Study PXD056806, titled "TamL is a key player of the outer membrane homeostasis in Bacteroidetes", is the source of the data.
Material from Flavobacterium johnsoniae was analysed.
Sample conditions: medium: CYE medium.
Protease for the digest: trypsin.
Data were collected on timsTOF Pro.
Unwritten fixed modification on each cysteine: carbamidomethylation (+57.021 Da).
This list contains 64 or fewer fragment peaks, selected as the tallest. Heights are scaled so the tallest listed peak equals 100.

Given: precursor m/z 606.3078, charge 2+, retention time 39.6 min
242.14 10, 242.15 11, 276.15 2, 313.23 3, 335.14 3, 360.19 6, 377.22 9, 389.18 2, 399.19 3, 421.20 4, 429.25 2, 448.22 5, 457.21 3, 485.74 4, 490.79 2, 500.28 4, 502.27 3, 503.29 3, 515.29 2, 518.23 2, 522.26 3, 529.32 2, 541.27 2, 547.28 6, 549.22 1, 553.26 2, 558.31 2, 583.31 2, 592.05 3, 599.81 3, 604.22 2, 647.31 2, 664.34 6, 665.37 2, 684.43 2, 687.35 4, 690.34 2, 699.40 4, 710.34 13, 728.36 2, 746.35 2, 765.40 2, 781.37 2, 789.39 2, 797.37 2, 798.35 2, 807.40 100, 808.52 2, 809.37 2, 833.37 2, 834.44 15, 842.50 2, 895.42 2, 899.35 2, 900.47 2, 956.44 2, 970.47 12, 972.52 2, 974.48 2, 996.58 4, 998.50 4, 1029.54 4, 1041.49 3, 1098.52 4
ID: IGAYPYVDASR (99%)
Precursor mass error: +2.3 ppm | Intensity explained: 53% | Bond coverage: 7 of 10 | Measured neutral mass: 1210.601 Da
Peak assignments:
* 807.40 = y7
* 710.34 = y6
* 970.47 = y8
* 242.15 = b3
* 360.19 = int PYV
* 547.28 = y5
* 448.22 = y4
* 485.74 = y8^2
* 1098.52 = y10
* 1041.49 = y9
* 502.27 = b5
* 647.31 = b6-18
* 389.18 = int GAYP
* 789.39 = y7-18